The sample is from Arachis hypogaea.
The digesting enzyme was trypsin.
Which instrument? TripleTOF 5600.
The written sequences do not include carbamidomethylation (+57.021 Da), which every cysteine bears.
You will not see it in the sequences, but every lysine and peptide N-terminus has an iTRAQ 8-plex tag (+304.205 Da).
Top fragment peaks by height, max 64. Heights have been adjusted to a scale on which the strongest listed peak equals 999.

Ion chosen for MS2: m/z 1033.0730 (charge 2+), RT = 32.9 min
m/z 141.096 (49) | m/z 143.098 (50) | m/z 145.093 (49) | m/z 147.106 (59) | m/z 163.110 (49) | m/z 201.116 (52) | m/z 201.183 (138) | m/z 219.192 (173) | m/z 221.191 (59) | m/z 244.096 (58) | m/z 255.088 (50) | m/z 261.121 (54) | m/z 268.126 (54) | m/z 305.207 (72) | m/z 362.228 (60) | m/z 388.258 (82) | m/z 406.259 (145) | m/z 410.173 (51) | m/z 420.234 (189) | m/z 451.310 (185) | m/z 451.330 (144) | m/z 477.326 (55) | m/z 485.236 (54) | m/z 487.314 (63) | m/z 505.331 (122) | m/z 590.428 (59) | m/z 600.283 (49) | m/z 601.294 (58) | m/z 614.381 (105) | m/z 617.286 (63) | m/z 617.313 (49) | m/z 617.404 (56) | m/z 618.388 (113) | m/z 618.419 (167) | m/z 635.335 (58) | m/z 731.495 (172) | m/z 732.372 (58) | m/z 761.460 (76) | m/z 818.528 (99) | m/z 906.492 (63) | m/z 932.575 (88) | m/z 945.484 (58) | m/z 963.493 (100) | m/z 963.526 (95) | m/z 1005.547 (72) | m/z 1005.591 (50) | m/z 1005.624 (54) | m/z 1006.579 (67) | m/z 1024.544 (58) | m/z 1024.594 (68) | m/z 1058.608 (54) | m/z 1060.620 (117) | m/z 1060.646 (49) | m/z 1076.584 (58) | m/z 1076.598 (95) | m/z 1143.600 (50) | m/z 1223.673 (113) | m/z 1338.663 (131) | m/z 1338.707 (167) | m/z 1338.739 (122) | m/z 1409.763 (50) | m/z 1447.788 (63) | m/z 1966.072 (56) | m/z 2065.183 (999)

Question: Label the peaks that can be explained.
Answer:
ion	m/z
y1 +K	451.310
y2 +Y	614.381
y3 +F	761.460
y9	1447.788
b1 +T	406.259
b2 +V	505.331
b3 +I	618.419
b4 +I	731.495
b5 +S	818.528
b6 +N	932.575
b7 +Q	1060.620
b2-H2O	487.314
a2	477.326
a3	590.428
precursor-NH3²⁺	1024.594
precursor	2065.183

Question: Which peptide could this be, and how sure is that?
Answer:
1. TVIISNQPFFYK, confident